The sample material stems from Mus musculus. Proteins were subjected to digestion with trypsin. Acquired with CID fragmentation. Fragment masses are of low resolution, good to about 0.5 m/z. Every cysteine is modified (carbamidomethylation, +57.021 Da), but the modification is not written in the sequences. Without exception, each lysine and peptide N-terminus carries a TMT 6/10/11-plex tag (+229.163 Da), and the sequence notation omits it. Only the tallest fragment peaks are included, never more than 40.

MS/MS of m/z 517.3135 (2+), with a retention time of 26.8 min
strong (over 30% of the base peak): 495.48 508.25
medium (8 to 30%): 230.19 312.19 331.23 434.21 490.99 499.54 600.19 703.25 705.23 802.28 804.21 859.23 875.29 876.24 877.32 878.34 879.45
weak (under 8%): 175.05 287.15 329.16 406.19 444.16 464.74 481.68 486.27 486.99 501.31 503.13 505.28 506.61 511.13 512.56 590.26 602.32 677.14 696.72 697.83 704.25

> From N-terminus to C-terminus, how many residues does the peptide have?
Length: 8 residues.

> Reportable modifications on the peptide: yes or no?
Nope.

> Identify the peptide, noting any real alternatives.
#1 TIGTTVGR [0.99]

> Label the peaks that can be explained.
mz,ion
175.05,y1
331.23,y3 or b1
444.16,b2
501.31,b3
508.25,p-18^2+
590.26,y6
602.32,b4
703.25,y7 or b5
802.28,b6
859.23,b7